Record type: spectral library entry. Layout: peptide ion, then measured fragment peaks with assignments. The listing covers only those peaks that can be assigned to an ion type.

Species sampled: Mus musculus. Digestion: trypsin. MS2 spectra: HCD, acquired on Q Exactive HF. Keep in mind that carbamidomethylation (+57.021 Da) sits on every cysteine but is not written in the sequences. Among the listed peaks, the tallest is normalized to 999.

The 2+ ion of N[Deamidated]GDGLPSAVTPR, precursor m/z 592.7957
[
peak 145.060 I=48 a2
peak 158.092 I=68 y1-NH3
peak 173.055 I=141 b2
peak 175.118 I=314 y1
peak 230.077 I=84 internal GDG
peak 240.133 I=49 internal SAV-H2O
peak 255.144 I=79 y2-NH3
peak 256.126 I=46 internal PSA
peak 258.143 I=61 internal SAV
peak 272.170 I=69 y2
peak 286.138 I=59 internal DGL
peak 288.081 I=64 b3
peak 327.092 I=56 b4-H2O
peak 345.102 I=186 b4
peak 364.204 I=48 y7++
peak 373.217 I=52 y3
peak 543.329 I=56 y5
peak 630.360 I=92 y6
peak 727.407 I=999 y7
]
Match confidence: firm, 98%

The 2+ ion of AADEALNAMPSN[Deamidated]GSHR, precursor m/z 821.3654
[
peak 143.081 I=85 b2
peak 158.092 I=90 y1-NH3
peak 175.118 I=999 y1
peak 258.108 I=178 b3
peak 299.172 I=54 internal ALN
peak 316.112 I=304 internal ADE
peak 369.140 I=54 b4-H2O
peak 387.156 I=149 b4
peak 456.229 I=532 y4
peak 458.188 I=145 b5
peak 553.248 I=94 y5-H2O
peak 571.259 I=155 y5
peak 755.339 I=809 y7
peak 886.381 I=325 y8
peak 957.415 I=277 y9
peak 1071.463 I=313 b11
peak 1184.542 I=160 y11
peak 1255.586 I=47 y12
]
Match confidence: firm, 99%

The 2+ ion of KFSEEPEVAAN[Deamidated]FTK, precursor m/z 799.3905
[
peak 120.081 I=134 imm(F)
peak 129.102 I=999 y1-H2O
peak 130.086 I=101 y1-NH3
peak 147.112 I=243 y1
peak 230.150 I=64 y2-H2O
peak 248.159 I=182 y2
peak 258.162 I=39 b2-H2O
peak 276.170 I=66 b2
peak 326.169 I=88 internal PEV
peak 395.228 I=179 y3
peak 397.207 I=104 internal PEVA
peak 510.254 I=210 y4
peak 581.293 I=115 y5
peak 583.272 I=73 internal PEVAAN[Deamidated]
peak 621.284 I=83 b5
peak 652.326 I=103 y6
peak 751.395 I=68 y7
peak 847.385 I=53 b7
peak 946.455 I=57 b8
peak 977.490 I=255 y9
peak 1017.491 I=60 b9
peak 1088.513 I=139 b10
peak 1106.532 I=45 y10
peak 1203.552 I=96 b11
peak 1322.606 I=127 y12
peak 1469.662 I=98 y13
]
Match confidence: firm, 99%

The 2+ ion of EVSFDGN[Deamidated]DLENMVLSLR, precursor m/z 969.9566
[
peak 120.080 I=999 imm(F)
peak 175.119 I=682 y1
peak 201.123 I=873 a2
peak 207.112 I=667 internal SF-CO
peak 229.118 I=170 b2
peak 235.106 I=172 internal SF
peak 243.134 I=169 internal LE
peak 288.204 I=169 y2
peak 298.139 I=543 b3-H2O
peak 316.152 I=202 b3
peak 350.134 I=229 internal SFD
peak 375.233 I=611 y3
peak 488.317 I=709 y4
peak 832.467 I=240 y7
peak 961.504 I=267 y8
peak 1074.598 I=289 y9
peak 1189.613 I=273 y10
peak 1304.637 I=207 y11
peak 1361.651 I=861 y12
peak 1476.692 I=596 y13
]
Match confidence: firm, 99%